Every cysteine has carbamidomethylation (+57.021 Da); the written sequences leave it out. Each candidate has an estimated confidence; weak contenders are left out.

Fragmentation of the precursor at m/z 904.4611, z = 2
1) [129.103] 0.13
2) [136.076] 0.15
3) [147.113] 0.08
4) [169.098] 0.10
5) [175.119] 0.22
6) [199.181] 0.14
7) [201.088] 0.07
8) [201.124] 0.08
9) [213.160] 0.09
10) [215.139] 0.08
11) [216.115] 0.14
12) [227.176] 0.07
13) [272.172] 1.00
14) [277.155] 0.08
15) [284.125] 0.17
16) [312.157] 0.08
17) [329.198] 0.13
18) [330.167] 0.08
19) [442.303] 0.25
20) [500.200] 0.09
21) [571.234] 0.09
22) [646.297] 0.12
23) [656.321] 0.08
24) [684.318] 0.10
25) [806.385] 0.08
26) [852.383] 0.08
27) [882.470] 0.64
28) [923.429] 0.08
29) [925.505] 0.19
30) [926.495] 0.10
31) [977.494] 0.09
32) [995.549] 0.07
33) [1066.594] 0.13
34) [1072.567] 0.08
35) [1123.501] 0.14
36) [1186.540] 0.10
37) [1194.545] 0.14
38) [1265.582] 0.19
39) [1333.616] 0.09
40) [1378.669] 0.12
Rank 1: LEPADTDALPGLLDDPR
Conf.: very likely, 90%
Formula: C78H126N20O29 | Monoisotopic mass: 1806.9000 Da | Precursor mass error: +4.3 ppm | Explained intensity: 42% | Bonds covered: 5 of 16 | Source protein: ATPase involved in DNA repair (SRIMR7_09795, A0ABY3YWM4) | Position in protein: 135-151 | Protein's organism: Streptomyces rimosus | Stretches of unproven order: L1-D7, P10-D15
Ion assignments: 175.119 (y1), 215.139 (a2), 272.172 (y2), 284.125 (int. PAD), 500.200 (int. PADTD), 571.234 (int. PADTDA), 882.470 (y8), 995.549 (y9), 1066.594 (y10)

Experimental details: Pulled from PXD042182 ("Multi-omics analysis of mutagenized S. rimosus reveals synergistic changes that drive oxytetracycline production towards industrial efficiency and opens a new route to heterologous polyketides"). The sample under study is from Streptomyces rimosus subsp. rimosus. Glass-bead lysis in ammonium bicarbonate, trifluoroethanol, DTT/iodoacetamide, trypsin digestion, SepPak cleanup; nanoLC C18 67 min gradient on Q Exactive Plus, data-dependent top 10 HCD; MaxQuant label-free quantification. Conditions of this sample: material: cells. Enzymatic digestion was performed using trypsin. Fragments with a clear isotope pattern were recalculated as singly charged ions.